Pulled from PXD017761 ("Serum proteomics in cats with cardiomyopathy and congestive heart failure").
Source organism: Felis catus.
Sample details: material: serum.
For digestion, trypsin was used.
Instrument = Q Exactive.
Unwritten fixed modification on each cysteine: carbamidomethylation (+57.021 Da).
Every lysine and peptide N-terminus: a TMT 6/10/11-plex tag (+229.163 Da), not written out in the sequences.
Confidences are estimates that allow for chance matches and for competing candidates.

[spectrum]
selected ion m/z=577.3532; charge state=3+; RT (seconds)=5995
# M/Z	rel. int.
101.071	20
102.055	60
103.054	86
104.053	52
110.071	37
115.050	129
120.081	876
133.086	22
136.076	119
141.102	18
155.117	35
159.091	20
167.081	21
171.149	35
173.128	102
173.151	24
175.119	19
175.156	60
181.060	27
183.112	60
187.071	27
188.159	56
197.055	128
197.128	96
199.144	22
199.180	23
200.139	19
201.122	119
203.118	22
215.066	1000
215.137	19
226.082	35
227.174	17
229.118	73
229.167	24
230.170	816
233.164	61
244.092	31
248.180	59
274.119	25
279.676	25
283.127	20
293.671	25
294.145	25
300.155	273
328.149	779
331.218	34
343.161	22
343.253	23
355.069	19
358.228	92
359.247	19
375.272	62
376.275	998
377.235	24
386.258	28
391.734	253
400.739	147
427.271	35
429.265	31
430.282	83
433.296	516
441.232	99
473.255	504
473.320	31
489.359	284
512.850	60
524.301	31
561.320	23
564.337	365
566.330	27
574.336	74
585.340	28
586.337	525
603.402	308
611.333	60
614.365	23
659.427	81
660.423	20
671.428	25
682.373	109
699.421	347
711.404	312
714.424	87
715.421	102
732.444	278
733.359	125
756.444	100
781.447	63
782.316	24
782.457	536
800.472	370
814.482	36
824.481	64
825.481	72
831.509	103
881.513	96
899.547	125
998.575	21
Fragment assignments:
376.275: y1
489.359: y2
603.402: y3
732.444: y4
831.509: y5
358.228: b1
473.255: b2
586.337: b3
699.421: b4
800.472: b5
359.247: y1-NH3
715.421: y4-NH3
814.482: y5-NH3
782.457: b5-H2O
671.428: a4
343.161: internal VEN
101.071: immonium Q
102.055: immonium E
230.170: whole tag
Peptide call: QDLLTVVENLK - confident
PTMs: only the fixed ones | Calculated mass: 1729.0391 Da | Matched intensity: 40% | Cleavages seen: 10 of 10 | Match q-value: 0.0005 | Protein match: Serpin domain-containing protein (SERPING1, A0ABI7Y7Z6) | Residues: 419-429 | Protein's organism: Felis catus | Measured neutral mass: 1729.038 Da